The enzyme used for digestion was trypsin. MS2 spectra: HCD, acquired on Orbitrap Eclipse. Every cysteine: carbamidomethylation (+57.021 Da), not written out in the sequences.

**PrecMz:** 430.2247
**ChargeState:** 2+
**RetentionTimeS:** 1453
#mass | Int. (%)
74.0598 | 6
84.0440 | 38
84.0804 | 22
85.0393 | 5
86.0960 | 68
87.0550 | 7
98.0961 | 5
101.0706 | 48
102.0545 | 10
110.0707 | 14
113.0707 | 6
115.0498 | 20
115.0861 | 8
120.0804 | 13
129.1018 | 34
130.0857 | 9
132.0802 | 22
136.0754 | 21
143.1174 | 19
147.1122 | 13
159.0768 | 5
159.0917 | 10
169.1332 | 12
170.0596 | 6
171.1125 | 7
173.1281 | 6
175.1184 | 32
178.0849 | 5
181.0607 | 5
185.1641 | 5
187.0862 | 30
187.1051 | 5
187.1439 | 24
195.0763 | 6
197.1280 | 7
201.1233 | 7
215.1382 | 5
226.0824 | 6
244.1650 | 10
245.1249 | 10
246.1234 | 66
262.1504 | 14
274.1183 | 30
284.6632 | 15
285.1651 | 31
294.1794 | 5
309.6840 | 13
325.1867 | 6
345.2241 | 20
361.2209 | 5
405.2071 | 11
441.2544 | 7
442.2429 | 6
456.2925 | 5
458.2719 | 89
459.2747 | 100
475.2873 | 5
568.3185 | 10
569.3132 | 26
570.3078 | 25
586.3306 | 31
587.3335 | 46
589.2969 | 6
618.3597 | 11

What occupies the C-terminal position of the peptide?
Arginine (R)

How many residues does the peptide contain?
7 residues long.

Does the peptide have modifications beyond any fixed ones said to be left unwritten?
No modifications to list.

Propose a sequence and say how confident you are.
1) SWQPVSR 0.99

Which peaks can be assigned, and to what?
- imm Q-NH3, 84.0440
- imm Q, 101.0706
- imm W, 159.0917
- y1, 175.1184
- y2-NH3, 245.1249
- a2, 246.1234
- y2, 262.1504
- b2, 274.1183
- y5-H2O++, 284.6632
- internal QPV, 325.1867
- y3, 361.2209
- y4, 458.2719
- y5-H2O, 568.3185
- y5, 586.3306

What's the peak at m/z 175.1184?
m/z 175.1184: y1, the last residue (R), charge 1+.